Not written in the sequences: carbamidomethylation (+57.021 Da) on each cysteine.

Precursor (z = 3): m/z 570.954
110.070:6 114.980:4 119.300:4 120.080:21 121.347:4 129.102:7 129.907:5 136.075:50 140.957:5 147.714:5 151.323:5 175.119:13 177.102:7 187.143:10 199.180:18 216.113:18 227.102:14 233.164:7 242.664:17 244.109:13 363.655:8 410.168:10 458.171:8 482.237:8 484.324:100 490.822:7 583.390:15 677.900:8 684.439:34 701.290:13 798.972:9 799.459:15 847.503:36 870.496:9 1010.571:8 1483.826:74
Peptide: GWDENVYYTVPLVR
Certainty: 99%
Other contenders: none in contention
Modified residues: none
Calculated monoisotopic mass: 1709.8413 Da
Explained intensity: 53%
Cleavages seen: 7 of 13
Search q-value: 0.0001
From protein: Protein NipSnap homolog 1 (NIPSNAP1, Q9BPW8)
Measured neutral mass: 1709.840 Da
Stretches of unproven order: G1-W2, D3-V6, P11-V13
Fragment annotation: Imm-Y at 136.075 | y1 at 175.119 | a2 at 216.113 | y4²⁺ at 242.664 | b2 at 244.109 | y4 at 484.324 | y5 at 583.390 | y6 at 684.439 | b6 at 701.290 | y7 at 847.503 | y8 at 1010.571

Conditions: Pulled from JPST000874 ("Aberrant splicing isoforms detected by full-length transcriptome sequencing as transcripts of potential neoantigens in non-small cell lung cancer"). The biological material was derived from Homo sapiens. Full-length cDNA long-read sequencing of lung adenocarcinoma cell lines was used to catalogue aberrant splicing isoforms and potential neoantigens. Shotgun proteomics of 11 non-small cell lung cancer cell lines, searched against cell-line-specific isoform databases, validated translation of isoform-specific peptides. The sample: material: cultured cells; health: non-small cell lung cancer; strain: VMRC-LCD; extract: tryptic peptides, SCX-StageTip fractionated. Cleavage enzyme: trypsin. Instrument for these spectra: Orbitrap Fusion Lumos.